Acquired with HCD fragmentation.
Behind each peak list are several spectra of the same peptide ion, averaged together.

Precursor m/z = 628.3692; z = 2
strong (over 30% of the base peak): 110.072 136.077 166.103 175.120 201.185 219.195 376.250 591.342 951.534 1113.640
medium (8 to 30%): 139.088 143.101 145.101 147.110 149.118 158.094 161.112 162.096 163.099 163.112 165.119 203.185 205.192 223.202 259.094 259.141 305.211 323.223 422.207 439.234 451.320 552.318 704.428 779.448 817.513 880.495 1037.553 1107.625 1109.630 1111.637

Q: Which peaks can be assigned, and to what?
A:
m/z 175.120: y1
m/z 439.234: y3
m/z 552.318: y4
m/z 779.448: y6
m/z 880.495: y7
m/z 376.250: b1
m/z 591.342: b3
m/z 704.428: b4
m/z 817.513: b5
m/z 158.094: y1-NH3
m/z 259.141: y2-NH3
m/z 422.207: y3-NH3
m/z 136.077: Imm-Y
m/z 305.211: cleaved tag

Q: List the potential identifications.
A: [iTRAQ8plex]-ATNLLYTR (confident, 99%)

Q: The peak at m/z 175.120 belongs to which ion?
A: Ion: y1. m/z: 175.120. Corresponds to the last residue (R), charge 1+.

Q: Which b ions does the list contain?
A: b1, b3, b4 and b5.

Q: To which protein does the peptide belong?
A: DNA protection during starvation protein (dps, P0ABT2), residues 11 to 18.